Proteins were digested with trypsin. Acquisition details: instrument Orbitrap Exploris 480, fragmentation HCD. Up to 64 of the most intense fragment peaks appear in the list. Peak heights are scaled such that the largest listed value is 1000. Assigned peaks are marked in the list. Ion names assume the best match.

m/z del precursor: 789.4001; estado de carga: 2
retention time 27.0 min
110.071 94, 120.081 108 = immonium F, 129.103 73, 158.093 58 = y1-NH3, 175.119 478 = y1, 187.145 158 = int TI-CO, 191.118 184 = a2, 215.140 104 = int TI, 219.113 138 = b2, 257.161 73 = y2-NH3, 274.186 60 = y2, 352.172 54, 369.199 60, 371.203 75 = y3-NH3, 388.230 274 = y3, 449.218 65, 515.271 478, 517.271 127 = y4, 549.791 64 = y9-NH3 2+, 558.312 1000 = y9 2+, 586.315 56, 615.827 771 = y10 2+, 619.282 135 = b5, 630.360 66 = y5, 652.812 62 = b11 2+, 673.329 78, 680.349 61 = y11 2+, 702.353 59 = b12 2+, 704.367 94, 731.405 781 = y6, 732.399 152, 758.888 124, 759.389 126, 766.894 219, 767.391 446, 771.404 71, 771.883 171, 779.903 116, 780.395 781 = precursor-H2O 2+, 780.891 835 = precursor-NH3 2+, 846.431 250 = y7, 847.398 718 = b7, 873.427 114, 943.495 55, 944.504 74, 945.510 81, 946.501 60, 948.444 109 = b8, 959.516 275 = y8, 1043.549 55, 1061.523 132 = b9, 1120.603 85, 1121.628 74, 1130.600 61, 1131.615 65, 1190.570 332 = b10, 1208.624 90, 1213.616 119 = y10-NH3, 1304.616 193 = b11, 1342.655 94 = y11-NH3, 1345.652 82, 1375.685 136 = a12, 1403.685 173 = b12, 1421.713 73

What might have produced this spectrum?
1. AFEDRLDTIENVR, high, 99%

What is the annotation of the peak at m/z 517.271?
Assignment for m/z 517.271: y4, i.e. the last 4 residues (ENVR), charge 1+.